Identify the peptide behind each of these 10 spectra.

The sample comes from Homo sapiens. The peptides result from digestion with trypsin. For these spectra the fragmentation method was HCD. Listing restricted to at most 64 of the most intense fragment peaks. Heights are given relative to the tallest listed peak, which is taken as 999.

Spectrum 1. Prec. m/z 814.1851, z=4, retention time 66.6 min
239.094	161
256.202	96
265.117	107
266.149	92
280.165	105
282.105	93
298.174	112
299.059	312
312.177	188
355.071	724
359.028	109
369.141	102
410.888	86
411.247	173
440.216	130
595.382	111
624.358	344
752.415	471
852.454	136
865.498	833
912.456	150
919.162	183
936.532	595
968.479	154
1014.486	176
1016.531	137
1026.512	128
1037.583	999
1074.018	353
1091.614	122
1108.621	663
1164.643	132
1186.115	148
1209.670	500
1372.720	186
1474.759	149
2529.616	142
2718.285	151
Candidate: SSNPLSLLASVHQLQGFTYTATAIQNVVHR at M+1
Reliability: 85%
Runners-up: none close
Bonds covered: 10 of 29
Organism: Homo sapiens
Stretches of unproven order: S1-T18, N26-V27, H29-R30
What each peak is: 312.177: y2, 411.247: y3, 624.358: y5, 752.415: y6, 865.498: y7, 936.532: y8, 1037.583: y9, 1108.621: y10, 1209.670: y11, 1372.720: y12, 369.141: b4-NH3, 265.117: int. TY, 280.165: int. PLS-H2O, 298.174: int. PLS, 595.382: int. PLSLLA

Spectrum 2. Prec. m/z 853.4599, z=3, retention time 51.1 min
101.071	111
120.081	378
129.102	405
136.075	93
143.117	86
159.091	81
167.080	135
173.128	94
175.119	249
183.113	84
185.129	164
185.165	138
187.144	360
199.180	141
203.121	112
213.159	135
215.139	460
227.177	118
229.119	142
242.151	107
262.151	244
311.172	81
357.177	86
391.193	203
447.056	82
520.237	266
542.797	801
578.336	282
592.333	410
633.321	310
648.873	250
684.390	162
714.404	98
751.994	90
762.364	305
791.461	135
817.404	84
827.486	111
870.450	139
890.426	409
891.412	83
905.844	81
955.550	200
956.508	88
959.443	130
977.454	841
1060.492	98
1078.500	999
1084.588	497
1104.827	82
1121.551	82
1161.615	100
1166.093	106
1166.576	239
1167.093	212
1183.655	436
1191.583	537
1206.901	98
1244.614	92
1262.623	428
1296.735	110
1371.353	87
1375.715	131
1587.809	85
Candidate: TLLEKELQEVIALTSQELEESR
Reliability: 99%
Runners-up: none close
Bonds covered: 17 of 21
Organism: Homo sapiens
Stretches of unproven order: T1-L2, L3-E6
What each peak is: 175.119: y1, 262.151: y2, 391.193: y3, 520.237: y4, 633.321: y5, 762.364: y6, 890.426: y7, 977.454: y8, 1078.500: y9, 1191.583: y10, 1262.623: y11, 1375.715: y12, 215.139: b2, 714.404: b6, 827.486: b7, 955.550: b8, 1084.588: b9, 542.797: b9(2+), 1183.655: b10, 592.333: b10(2+), 1296.735: b11, 648.873: b11(2+), 684.390: b12(2+), 791.461: b14(2+), 959.443: y8-H2O, 1060.492: y9-H2O, 1244.614: y11-H2O, 187.144: a2, 185.129: int. IA, 185.165: int. VI-CO, 199.180: int. LL-CO, 213.159: int. VI, 227.177: int. LL, 229.119: int. EV, 242.151: int. LQ, 357.177: int. QEV, 101.071: Imm-Q

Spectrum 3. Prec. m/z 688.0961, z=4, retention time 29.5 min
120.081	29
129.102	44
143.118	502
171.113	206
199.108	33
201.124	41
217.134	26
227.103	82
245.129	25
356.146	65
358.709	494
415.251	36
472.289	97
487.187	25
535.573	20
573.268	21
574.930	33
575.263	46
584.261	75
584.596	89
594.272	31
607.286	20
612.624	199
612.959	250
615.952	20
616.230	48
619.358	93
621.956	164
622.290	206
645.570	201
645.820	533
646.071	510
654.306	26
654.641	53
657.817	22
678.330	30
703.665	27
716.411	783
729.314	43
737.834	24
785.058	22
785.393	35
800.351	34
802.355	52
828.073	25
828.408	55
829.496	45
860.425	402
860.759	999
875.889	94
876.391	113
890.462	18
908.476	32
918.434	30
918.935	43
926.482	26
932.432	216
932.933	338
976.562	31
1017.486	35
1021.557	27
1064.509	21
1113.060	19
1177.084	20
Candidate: AVPEEMELAKEEKC(+57.02)EFLPFLSPR
Reliability: 90%
Runners-up: none close
Bonds covered: 9 of 22
Organism: Homo sapiens
Stretches of unproven order: A1-V2, E5-A9, K10-E15, L20-R23
What each peak is: 472.289: y4, 619.358: y5, 716.411: y6, 358.709: y6(2+), 829.496: y7, 415.251: y7(2+), 976.562: y8, 890.462: y14(2+), 1177.084: y19(2+), 785.058: y19(3+), 828.073: y20(3+), 860.425: y21(3+), 645.570: y21(4+), 171.113: b2, 1017.486: b17(2+), 143.118: a2, 356.146: int. PEE, 487.187: int. PEEM, 616.230: int. PEEME, 729.314: int. PEEMEL, 120.081: Imm-F, 645.820: y21(4+) iso1, 646.071: y21(4+) iso2, 785.393: y19(3+) iso1, 828.408: y20(3+) iso1, 860.759: y21(3+) iso1

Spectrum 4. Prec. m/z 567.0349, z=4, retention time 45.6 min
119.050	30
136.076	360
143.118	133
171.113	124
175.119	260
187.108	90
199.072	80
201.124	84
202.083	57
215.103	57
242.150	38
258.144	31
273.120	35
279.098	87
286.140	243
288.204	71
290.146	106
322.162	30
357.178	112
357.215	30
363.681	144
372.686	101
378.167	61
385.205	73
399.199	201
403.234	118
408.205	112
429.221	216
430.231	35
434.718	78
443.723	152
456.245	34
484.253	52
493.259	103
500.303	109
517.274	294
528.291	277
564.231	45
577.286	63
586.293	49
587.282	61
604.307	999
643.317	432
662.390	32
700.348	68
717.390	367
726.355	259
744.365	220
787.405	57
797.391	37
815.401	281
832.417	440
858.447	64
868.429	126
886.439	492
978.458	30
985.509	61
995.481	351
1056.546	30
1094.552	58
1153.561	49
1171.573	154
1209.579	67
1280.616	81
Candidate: RGTGGVDTAAVADVYDISNIDR
Reliability: 99%
Runners-up: none close
Bonds covered: 17 of 21
Organism: Homo sapiens
Stretches of unproven order: R1-G5
What each peak is: 175.119: y1, 290.146: y2, 403.234: y3, 517.274: y4, 604.307: y5, 717.390: y6, 832.417: y7, 995.481: y8, 1094.552: y9, 1209.579: y10, 1280.616: y11, 429.221: b5, 528.291: b6, 643.317: b7, 322.162: b7(2+), 744.365: b8, 372.686: b8(2+), 815.401: b9, 408.205: b9(2+), 886.439: b10, 443.723: b10(2+), 985.509: b11, 493.259: b11(2+), 1056.546: b12, 1171.573: b13, 586.293: b13(2+), 273.120: y2-NH3, 587.282: y5-NH3, 978.458: y8-NH3, 726.355: b8-H2O, 363.681: b8-H2O(2+), 797.391: b9-H2O, 399.199: b9-H2O(2+), 868.429: b10-H2O, 434.718: b10-H2O(2+), 484.253: b11-H2O(2+), 1153.561: b13-H2O, 577.286: b13-H2O(2+), 787.405: a9, 858.447: a10, 143.118: int. AV-CO, 171.113: int. AV, 187.108: int. VD-CO, 201.124: int. IS, 202.083: int. SN, 215.103: int. VD, 242.150: int. AAV, 279.098: int. YD, 286.140: int. VAD, 357.178: int. AVAD, 378.167: int. DVY, 136.076: Imm-Y

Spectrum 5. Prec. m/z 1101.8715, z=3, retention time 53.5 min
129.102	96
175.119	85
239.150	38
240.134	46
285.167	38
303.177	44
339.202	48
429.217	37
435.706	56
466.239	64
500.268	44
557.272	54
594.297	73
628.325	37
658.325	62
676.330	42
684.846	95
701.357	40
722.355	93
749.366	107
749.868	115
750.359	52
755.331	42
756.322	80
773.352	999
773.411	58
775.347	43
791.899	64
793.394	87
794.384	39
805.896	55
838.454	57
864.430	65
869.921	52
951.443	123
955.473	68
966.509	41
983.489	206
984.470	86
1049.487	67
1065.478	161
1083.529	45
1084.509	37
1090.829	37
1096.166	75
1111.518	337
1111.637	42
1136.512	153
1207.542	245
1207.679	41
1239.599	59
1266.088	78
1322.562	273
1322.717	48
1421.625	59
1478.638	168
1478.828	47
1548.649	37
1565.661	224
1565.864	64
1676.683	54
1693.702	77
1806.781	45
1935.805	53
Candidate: RQSGQTDPLQKEELQSGVDAANSAAQQYQR
Reliability: 99%
Runners-up: none close
Bonds covered: 16 of 29
Organism: Homo sapiens
Stretches of unproven order: R1-Q2, S3-G4, Q10-E12, L14-S23
What each peak is: 175.119: y1, 303.177: y2, 466.239: y3, 594.297: y4, 722.355: y5, 793.394: y6, 864.430: y7, 285.167: b2, 429.217: b4, 557.272: b5, 658.325: b6, 773.352: b7, 435.706: b8(2+), 983.489: b9, 684.846: b12(2+), 749.366: b13(2+), 756.322: b7-NH3, 676.330: b12-NH3(2+), 339.202: int. PLQ, 500.268: int. KEEL, 749.868: b13(2+) iso1

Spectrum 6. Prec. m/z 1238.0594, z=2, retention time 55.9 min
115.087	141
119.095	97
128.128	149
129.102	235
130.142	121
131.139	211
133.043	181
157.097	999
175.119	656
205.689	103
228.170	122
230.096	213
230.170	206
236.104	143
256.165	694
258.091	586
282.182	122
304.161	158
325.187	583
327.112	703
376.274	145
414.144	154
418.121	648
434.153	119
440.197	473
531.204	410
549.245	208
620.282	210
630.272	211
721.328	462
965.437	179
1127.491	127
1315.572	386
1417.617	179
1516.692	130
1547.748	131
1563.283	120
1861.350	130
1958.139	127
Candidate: (+43.01)-LVSSPC(+57.02)C(+57.02)IVTSTYGWTANMER
Reliability: 90%
Runners-up: none close
Bonds covered: 9 of 20
Organism: Homo sapiens
Stretches of unproven order: S3-T10, S11-T12, Y13-W15, N18-M19
What each peak is: 175.119: y1, 304.161: y2, 549.245: y4, 620.282: y5, 721.328: y6, 1127.491: y9, 1315.572: y11, 157.097: b1, 256.165: b2, 325.187: b3-H2O, 129.102: a1, 228.170: a2, 230.096: int. PC(+57.02)-CO, 258.091: int. PC(+57.02), 418.121: int. PC(+57.02)C(+57.02), 434.153: int. C(+57.02)C(+57.02)I, 531.204: int. PC(+57.02)C(+57.02)I, 630.272: int. PC(+57.02)C(+57.02)IV, 133.043: Imm-C(cam)

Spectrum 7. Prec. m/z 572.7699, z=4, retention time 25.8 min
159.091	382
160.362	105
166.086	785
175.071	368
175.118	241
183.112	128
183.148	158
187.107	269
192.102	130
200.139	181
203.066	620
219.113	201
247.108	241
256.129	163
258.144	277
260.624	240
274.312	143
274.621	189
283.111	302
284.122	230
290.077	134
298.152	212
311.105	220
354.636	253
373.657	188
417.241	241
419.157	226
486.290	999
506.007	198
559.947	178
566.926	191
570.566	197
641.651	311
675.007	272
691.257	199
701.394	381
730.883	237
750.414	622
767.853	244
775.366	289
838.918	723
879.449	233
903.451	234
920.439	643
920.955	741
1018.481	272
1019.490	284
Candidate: SDVM(+15.99)YTDWKKDKC(+57.02)EPLEK
Reliability: 90%
Runners-up: none close
Bonds covered: 8 of 17
Organism: Homo sapiens
Stretches of unproven order: S1-D2, V3-M4, T6-D7, W8-K10, C13-E14, P15-K18
What each peak is: 486.290: y4, 775.366: y6, 903.451: y7, 1018.481: y8, 730.883: y11(2+), 838.918: y13(2+), 920.439: y14(2+), 203.066: b2, 258.144: y2-H2O, 284.122: b3-H2O, 175.071: a2, 159.091: Imm-W, 1019.490: y8 iso1

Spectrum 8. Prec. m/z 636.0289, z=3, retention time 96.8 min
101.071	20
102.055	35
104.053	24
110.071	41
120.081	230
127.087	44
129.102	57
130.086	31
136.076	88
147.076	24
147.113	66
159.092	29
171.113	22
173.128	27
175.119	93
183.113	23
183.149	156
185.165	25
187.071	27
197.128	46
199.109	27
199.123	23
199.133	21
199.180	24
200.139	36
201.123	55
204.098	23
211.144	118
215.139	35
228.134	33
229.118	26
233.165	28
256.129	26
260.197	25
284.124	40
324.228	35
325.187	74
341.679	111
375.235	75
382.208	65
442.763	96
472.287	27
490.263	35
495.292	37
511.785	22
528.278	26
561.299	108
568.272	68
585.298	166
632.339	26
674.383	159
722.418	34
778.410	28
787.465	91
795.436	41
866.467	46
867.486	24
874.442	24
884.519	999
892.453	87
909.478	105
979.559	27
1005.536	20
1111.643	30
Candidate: (+43.01)-KEGGLGPLNIPLLADVTR
Reliability: 99%
Runners-up: none close
Bonds covered: 12 of 17
Organism: Homo sapiens
Stretches of unproven order: K1-L5, V16-T17
What each peak is: 175.119: y1, 375.235: y3, 490.263: y4, 561.299: y5, 674.383: y6, 787.465: y7, 884.519: y8, 442.763: y8(2+), 1111.643: y10, 528.278: b5, 585.298: b6, 341.679: b7(2+), 795.436: b8, 909.478: b9, 511.785: b10(2+), 867.486: y8-NH3, 284.124: b2-NH3, 256.129: b5-NH3(2+), 568.272: b6-NH3, 778.410: b8-NH3, 892.453: b9-NH3, 1005.536: b10-NH3, 171.113: int. GL, 173.128: int. VT-CO, 183.113: int. VT-H2O, 183.149: int. PL-CO, 187.071: int. EG, 200.139: int. LN-CO, 201.123: int. VT, 211.144: int. PL, 228.134: int. LN, 324.228: int. IPL, 325.187: int. PLN, 382.208: int. GPLN, 102.055: Imm-E

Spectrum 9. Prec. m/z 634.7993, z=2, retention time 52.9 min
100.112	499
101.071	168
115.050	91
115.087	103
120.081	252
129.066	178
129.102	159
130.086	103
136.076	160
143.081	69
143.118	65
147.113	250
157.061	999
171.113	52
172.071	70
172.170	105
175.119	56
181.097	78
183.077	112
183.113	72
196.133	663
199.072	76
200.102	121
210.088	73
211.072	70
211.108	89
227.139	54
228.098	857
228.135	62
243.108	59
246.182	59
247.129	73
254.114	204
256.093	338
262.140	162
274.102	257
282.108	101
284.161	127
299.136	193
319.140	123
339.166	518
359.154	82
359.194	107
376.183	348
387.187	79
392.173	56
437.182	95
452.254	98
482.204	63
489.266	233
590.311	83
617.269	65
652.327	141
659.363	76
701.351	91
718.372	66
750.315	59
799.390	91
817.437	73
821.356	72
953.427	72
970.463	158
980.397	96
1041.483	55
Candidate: (+42.01)-NAAGNFYINDK
Reliability: 99%
Runners-up: none close
Bonds covered: 8 of 10
Organism: Homo sapiens
Stretches of unproven order: G4-F6
What each peak is: 147.113: y1, 262.140: y2, 376.183: y3, 489.266: y4, 652.327: y5, 970.463: y8, 157.061: b1, 228.098: b2, 299.136: b3, 617.269: b6, 129.102: y1-H2O, 130.086: y1-NH3, 359.154: y3-NH3, 953.427: y8-NH3, 210.088: b2-H2O, 211.072: b2-NH3, 282.108: b3-NH3, 129.066: a1, 200.102: a2, 115.087: int. AA-CO, 143.081: int. AA, 172.071: int. GN, 228.135: int. IN, 243.108: int. AGN, 319.140: int. GNF, 482.204: int. GNFY, 120.081: Imm-F, 136.076: Imm-Y

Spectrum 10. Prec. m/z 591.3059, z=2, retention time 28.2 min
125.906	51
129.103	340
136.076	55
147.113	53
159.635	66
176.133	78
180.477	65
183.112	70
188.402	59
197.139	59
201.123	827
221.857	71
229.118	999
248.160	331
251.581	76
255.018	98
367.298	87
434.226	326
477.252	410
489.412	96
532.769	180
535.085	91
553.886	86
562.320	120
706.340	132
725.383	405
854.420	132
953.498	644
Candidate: VQ(+0.98)VEYKGETK
Reliability: 99%
Runners-up: none close
Bonds covered: 7 of 9
Stretches of unproven order: V1-Q2, G7-E8
What each peak is: 147.113: y1, 248.160: y2, 434.226: y4, 562.320: y5, 725.383: y6, 854.420: y7, 953.498: y8, 477.252: y8(2+), 229.118: b2, 129.103: y1-H2O, 532.769: y9-H2O(2+), 201.123: a2, 136.076: Imm-Y